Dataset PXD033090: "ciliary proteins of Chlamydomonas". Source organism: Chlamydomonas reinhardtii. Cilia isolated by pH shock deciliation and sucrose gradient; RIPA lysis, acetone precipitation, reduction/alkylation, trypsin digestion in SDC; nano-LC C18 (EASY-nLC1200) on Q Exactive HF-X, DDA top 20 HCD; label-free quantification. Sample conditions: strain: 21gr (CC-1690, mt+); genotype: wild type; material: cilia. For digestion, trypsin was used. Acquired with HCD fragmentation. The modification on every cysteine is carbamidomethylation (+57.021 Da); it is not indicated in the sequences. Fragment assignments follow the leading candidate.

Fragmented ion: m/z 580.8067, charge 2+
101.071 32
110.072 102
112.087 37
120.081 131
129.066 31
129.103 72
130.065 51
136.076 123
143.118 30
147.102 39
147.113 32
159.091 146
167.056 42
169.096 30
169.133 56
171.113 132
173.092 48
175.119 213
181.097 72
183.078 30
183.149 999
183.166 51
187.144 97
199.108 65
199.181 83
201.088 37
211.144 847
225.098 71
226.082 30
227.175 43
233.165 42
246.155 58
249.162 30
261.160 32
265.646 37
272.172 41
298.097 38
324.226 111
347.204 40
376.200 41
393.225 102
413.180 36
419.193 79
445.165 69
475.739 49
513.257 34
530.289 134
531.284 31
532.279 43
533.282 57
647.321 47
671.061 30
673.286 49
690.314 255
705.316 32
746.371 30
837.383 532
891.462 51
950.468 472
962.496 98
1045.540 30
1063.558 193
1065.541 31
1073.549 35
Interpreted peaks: 175.119: y1; 246.155: y2; 393.225: y3; 530.289: y4; 265.646: y4^2; 690.314: y5; 837.383: y6; 419.193: y6^2; 950.468: y7; 475.739: y7^2; 1063.558: y8; 532.279: y8^2; 211.144: b2; 324.226: b3; 376.200: y3-NH3; 513.257: y4-NH3; 673.286: y5-NH3; 183.149: a2; 199.181: int(LI-CO); 227.175: int(LI); 233.165: int(IF-CO); 261.160: int(IF); 298.097: int(CH); 445.165: int(FCH); 110.072: Imm-H; 112.087: Imm-R-NH3; 120.081: Imm-F
Top hit: PLIFCHFAR (near certain)
Formula: C55H81N15O11S
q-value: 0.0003
Measured neutral mass: 1159.599 Da